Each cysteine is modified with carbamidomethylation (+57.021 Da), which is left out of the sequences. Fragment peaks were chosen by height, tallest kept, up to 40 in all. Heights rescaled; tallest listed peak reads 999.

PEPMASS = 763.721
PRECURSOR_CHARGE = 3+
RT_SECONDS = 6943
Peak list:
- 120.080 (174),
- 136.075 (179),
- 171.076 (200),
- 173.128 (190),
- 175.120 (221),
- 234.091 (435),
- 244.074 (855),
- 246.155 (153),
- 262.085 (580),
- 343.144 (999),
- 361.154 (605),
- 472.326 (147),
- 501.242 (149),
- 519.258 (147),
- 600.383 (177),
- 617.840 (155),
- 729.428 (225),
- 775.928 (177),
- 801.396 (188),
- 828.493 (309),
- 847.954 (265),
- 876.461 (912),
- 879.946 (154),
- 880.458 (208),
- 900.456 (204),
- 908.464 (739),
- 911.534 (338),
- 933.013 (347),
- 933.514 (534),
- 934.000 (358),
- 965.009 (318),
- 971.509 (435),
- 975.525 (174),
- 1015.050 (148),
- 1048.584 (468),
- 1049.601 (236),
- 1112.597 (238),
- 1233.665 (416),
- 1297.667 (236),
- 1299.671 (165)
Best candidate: CTVIGGSGFLGQHM[+15.9949]VEQLLAR
Match confidence: very high
Elemental formula: C98H161N29O30S2
Matched intensity: 69%
Bond coverage: 13 of 20
Source protein: Sterol-4-alpha-carboxylate 3-dehydrogenase, decarboxylating (NSDHL, Q15738)
Position in protein: 40-60
Organism: Homo sapiens
Order taken from the database: C1-T2, G6-L10, G11-Q12
What each peak is:
175.120  y1
246.155  y2
472.326  y4
600.383  y5
729.428  y6
828.493  y7
975.525  y8
1112.597  y9
1297.667  y11
879.946  y16++
908.464  y17++
965.009  y18++
262.085  b2
361.154  b3
911.534  y8-CH4SO
1048.584  y9-CH4SO
1233.665  y11-CH4SO
847.954  y16-CH4SO++
876.461  y17-CH4SO++
244.074  b2-H2O
343.144  b3-H2O
234.091  a2
120.080  imm. F

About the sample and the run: This one is from Homo sapiens. Sample conditions: strain: HEK293T; material: cells; genotype: 3x-FLAG-viperin overexpression; treatment: anti-FLAG pull-down; extract: anti-FLAG immunoprecipitation. Digestion of the proteins employed trypsin. Fragment spectra were generated by HCD and measured on Orbitrap Fusion.